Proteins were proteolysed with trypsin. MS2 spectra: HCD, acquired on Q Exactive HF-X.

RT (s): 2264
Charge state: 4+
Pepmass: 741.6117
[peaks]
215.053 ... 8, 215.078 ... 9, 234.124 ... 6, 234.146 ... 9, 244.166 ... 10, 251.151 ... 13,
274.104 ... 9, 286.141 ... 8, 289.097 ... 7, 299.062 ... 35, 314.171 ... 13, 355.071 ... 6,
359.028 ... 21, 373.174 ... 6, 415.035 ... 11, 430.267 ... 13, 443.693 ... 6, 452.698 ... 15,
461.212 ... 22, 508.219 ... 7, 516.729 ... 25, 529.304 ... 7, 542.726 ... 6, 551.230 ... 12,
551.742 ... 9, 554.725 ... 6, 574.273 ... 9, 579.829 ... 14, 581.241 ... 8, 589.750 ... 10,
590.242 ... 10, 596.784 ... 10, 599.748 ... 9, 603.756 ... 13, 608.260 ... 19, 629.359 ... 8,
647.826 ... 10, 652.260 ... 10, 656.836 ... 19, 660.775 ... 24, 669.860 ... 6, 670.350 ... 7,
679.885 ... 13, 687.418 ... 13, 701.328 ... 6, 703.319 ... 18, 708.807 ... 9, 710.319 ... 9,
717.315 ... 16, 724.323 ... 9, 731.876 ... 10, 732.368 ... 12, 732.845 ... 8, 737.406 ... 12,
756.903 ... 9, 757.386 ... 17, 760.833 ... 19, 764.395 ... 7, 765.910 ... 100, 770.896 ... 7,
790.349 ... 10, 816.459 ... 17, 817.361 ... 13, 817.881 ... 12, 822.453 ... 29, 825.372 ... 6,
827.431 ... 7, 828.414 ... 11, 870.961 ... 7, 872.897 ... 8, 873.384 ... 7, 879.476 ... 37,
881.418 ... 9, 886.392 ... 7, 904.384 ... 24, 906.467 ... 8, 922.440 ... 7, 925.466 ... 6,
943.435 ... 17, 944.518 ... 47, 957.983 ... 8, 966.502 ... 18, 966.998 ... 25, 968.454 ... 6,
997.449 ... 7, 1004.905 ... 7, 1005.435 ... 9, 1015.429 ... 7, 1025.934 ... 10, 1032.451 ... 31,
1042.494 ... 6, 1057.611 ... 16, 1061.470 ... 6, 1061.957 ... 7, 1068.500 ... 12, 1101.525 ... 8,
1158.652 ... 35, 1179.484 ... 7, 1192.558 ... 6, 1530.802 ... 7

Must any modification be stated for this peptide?
Yes, modified as follows: propionamide on C10.

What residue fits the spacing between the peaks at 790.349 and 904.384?
The difference is 114.035, which corresponds to asparagine (N), residue mass 114.043.

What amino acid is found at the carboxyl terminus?
Lysine [K].

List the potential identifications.
IHAHDESNQC[Propionamide]NIGDTVTIQETRPVSK, probability 90%

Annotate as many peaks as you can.
765.91 (y14++); 944.52 (y8+); 879.48 (y16++); 1158.65 (y10+); 1032.45 (b9+); 822.45 (y15++); 516.73 (b9++); 967.00 (y17++ iso1); 904.38 (b8+); 660.78 (b11++); 966.50 (y17++); 703.32 (b6+); 816.46 (y7+); 717.32 (b12++); 1057.61 (y9+); 452.70 (b8++); 579.83 (y10++); 679.89 (y12++); 251.15 (b2+); 687.42 (y6+); 430.27 (y4+); 603.76 (b10++); 737.41 (y13++); 652.26 (b11-NH3++); 790.35 (b7+); 708.81 (b12-NH3++); 881.42 (y23+++); 234.15 (y2+); 756.90 (y14-H2O++); 274.10 (GDT internal); 574.27 (b5+); 286.14 (IGD internal); 957.98 (y17-NH3++); 629.36 (y11++); 1530.80 (y14+); 886.39 (b8-H2O+); 870.96 (y16-NH3++); 1015.43 (b9-NH3+); 289.10 (C[Propionamide]N internal); 508.22 (b9-NH3++); 529.30 (y9++); 443.69 (b8-H2O++); 373.17 (GDTV internal)